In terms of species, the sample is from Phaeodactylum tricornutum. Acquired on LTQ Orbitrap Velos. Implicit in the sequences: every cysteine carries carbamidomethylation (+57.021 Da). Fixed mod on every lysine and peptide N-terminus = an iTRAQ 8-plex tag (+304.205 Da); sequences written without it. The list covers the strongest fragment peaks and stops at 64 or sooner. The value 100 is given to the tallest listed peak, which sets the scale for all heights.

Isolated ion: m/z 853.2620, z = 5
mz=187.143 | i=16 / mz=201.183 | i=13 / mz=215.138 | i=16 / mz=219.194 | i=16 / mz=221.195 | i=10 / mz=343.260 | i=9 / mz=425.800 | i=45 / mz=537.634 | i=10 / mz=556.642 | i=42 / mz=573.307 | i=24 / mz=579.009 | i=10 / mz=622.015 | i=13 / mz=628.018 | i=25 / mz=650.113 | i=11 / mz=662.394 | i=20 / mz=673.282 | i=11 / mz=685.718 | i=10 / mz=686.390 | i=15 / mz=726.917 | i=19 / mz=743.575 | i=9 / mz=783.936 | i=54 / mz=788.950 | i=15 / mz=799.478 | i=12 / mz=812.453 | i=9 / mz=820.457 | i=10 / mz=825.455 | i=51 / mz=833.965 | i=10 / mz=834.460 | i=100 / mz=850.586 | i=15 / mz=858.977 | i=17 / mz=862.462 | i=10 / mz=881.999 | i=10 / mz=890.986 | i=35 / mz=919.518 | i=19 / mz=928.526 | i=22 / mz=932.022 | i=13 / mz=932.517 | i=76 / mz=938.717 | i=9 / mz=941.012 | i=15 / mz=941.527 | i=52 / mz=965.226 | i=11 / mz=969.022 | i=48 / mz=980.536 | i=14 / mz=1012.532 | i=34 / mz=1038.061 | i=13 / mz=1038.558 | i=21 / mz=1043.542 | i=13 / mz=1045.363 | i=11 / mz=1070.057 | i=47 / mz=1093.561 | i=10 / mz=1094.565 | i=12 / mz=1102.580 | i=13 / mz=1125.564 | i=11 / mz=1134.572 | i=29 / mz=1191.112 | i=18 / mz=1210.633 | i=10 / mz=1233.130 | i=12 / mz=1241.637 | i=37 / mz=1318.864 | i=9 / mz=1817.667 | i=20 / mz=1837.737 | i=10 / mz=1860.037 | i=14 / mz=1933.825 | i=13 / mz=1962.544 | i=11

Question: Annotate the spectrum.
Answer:
y5	573.307
y6	686.390
y7	799.478
y8	928.526
y9	1043.542
y11++	788.950
y12++	862.462
y15++	969.022
y16++	1012.532
y17++	1070.057
y18++	1134.572
y19++	1191.112
b2	850.586
b2++	425.800
b6++	662.394
b7++	726.917
b8++	783.936
b9++	834.460
b11++	941.527
y16-CH4SO++	980.536
y17-CH4SO++	1038.061
y18-CH4SO++	1102.580
y18-H2O++	1125.564
b9-H2O++	825.455
b10-H2O++	881.999
b11-H2O++	932.517
b17-NH3++	1233.130
internal TI-CO	187.143
internal TI	215.138
y17-CH4SO++ iso1	1038.558

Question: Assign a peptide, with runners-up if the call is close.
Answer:
- IKPNFDENTITIEDSGVGM[Oxidation]TKDELINNLGR (confidence 0.99)

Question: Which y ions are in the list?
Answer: y5, y6, y7, y8, y9, y11, y12, y15, y16, y17, y18 and y19.

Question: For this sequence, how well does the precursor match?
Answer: That is an error of +1.6 ppm, since the calculated m/z is 853.2606.